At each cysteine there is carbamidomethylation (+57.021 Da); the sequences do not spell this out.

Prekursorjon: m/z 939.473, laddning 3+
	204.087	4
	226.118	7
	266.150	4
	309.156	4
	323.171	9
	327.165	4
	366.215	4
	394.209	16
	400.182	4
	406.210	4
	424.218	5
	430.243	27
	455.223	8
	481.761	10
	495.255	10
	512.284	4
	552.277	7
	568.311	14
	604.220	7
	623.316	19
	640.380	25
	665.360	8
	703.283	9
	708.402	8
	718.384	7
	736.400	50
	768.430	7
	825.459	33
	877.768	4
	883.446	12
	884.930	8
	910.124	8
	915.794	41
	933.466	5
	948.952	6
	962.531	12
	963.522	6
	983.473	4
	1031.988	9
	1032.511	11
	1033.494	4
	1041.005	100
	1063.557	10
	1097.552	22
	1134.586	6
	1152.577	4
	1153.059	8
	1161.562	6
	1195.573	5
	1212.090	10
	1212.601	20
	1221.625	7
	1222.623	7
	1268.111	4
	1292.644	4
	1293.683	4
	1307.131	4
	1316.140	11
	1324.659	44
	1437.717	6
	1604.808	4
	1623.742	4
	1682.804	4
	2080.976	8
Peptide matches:
1. APPQTQLPSGASSGTGSASATHGGAPLPGTR (prob. 99%)
PTMs: none; Chemical formula: C117H190N38O43; Bond coverage: 19 of 30; Protein match: Large proline-rich protein BAG6 (Bag6, Q9Z1R2); Location: 88-118; Organism: Mus musculus; Stretches of unproven order: P8-S9, G10-A11, G14-G16, S17-A18, G24-A25, P26-L27, P28-R31
Ion assignments:
430.243,y4
640.380,y6
768.430,y8
825.459,y9
962.531,y10
481.761,y10(2+)
1063.557,y11
1134.586,y12
1221.625,y13
884.930,y20(2+)
948.952,y22(2+)
2080.976,y24
1041.005,y24(2+)
1097.552,y25(2+)
1161.562,y26(2+)
1212.090,y27(2+)
1324.659,y29(2+)
883.446,y29(3+)
915.794,y30(3+)
266.150,b3
394.209,b4
495.255,b5
623.316,b6
736.400,b7
1222.623,b13
1437.717,b16
1682.804,b19
983.473,y23-18(2+)
1031.988,y24-18(2+)
1032.511,y24-17(2+)
1152.577,y26-18(2+)
1153.059,y26-17(2+)
1316.140,y29-17(2+)
718.384,b7-18
366.215,a4
708.402,a7
933.466,prec-18(3+)
226.118,internal PQ
309.156,internal PQT-18
323.171,internal PPQ
327.165,internal PQT
400.182,internal PSGAS
424.218,internal PPQT
455.223,internal PQTQ
552.277,internal PPQTQ
568.311,internal PQTQL
665.360,internal PPQTQL
1212.601,y27(2+) isotope

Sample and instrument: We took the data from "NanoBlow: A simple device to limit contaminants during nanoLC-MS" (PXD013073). Biological source: Mus musculus. Conditions of this sample: material: brain tryptic digest; dose: 100 ng peptide injected. The protease here was trypsin. Acquisition details: instrument Q Exactive, fragmentation HCD.